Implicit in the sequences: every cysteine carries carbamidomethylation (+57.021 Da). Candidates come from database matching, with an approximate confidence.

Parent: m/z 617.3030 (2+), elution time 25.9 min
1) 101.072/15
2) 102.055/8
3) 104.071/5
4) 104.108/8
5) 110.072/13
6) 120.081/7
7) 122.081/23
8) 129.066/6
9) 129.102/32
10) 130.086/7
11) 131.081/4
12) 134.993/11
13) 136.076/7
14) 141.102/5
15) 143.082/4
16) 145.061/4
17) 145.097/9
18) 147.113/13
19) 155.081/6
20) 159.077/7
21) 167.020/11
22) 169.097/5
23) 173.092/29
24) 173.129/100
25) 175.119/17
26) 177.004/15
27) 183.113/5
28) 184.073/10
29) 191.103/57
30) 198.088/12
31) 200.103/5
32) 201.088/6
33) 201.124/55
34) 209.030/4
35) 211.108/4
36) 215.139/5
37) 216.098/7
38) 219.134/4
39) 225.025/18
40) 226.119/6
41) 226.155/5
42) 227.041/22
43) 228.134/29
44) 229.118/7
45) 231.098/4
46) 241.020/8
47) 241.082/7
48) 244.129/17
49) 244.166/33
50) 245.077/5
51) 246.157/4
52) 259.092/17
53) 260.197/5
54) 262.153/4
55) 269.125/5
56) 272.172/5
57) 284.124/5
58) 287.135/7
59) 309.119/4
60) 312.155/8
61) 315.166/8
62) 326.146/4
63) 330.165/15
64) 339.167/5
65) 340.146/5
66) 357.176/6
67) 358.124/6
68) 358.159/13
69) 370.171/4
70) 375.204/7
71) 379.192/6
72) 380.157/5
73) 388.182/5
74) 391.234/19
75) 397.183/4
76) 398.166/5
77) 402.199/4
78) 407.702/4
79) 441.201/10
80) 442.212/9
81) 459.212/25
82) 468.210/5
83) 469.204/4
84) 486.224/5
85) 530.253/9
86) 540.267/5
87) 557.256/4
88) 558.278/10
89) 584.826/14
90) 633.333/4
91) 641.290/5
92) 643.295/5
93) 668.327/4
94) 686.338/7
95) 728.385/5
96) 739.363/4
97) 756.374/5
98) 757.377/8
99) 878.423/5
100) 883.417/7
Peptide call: TVEEVQAGSAATA
ID confidence: 99%
Elemental formula: C50H84N14O22; Precursor mass error: +2.4 ppm; Intensity explained: 44%; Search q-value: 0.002; Protein match: Uncharacterized protein (BOX15_Mlig021163g1, A0A267E1M5); Position in protein: 155-167; Measured neutral mass: 1232.591 Da; Residues whose order the peaks leave open: T1-V2, G8-A11, T12-A13
Annotated peaks:
101.072: immonium Q
102.055: immonium E
173.092: y2-H2O
173.129: a2
183.113: b2-H2O
191.103: y2
198.088: internal AGS-H2O
201.124: b2
216.098: internal AGS
244.129: y3-H2O
287.135: internal AGSA
312.155: b3-H2O
315.166: y4-H2O
330.165: b3
339.167: internal EVQ-H2O
357.176: internal EVQ
358.159: internal VEE
402.199: y5-H2O
441.201: b4-H2O
459.212: b4
486.224: internal EEVQ
530.253: y7-H2O
540.267: b5-H2O
558.278: b5
668.327: b6-H2O
686.338: b6
739.363: b7-H2O
757.377: b7
883.417: b9-H2O

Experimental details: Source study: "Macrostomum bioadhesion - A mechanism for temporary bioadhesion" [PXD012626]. The sample comes from Macrostomum lignano. The sample: strain: DV1. The digestion used trypsin. Spectra were acquired by HCD fragmentation; the instrument was Q Exactive.